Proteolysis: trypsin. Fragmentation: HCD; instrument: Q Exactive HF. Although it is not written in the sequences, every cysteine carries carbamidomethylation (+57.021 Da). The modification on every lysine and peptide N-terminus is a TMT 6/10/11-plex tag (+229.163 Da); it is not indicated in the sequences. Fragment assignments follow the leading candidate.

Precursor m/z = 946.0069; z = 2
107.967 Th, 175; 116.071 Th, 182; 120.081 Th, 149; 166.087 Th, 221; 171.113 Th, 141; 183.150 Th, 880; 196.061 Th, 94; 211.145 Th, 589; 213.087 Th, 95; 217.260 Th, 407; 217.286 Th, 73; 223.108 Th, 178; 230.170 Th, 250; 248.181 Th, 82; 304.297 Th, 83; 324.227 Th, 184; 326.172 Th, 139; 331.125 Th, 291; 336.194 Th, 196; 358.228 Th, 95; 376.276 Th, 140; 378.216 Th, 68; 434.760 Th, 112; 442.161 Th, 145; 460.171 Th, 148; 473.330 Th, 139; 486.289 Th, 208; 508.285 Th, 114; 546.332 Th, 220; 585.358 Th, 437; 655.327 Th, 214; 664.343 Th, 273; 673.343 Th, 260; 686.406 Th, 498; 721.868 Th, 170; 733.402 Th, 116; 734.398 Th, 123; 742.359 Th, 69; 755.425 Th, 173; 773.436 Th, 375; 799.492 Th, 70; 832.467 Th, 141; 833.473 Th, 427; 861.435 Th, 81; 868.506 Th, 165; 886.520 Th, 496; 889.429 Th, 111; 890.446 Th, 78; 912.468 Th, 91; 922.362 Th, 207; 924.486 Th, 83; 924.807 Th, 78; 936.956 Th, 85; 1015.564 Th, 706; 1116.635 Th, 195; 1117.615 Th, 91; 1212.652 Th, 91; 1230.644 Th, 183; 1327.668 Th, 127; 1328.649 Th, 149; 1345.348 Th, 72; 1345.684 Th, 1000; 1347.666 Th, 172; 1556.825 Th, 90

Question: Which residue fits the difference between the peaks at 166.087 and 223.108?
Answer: The difference is 57.021, which corresponds to glycine (G), residue mass 57.021.

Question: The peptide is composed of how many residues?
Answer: 15 residues.

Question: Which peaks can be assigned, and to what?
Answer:
166.087 → y1 +F
223.108 → y2 +G
336.194 → y3 +L
546.332 → y5 +PI
358.228 → b1 +Q
486.289 → b2 +Q
585.358 → b3 +V
686.406 → b4 +T
773.436 → b5 +S
886.520 → b6 +L
1015.564 → b7 +E
1230.644 → b9 +TN
1345.684 → b10 +D
755.425 → b5-H2O
868.506 → b6-H2O
1212.652 → b9-H2O
1327.668 → b10-H2O
1328.649 → b10-NH3
171.113 → internal LG
183.150 → internal PI-CO
211.145 → internal PI
213.087 → internal DP
324.227 → internal PIL
326.172 → internal DPI
331.125 → internal TND
460.171 → internal ETND
120.081 → imm F
230.170 → intact tag

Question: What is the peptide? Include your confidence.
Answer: QQVTSLETNDPILGF (high)

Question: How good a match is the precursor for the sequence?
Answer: Calculation gives m/z 946.0042, hence an error of +2.9 ppm.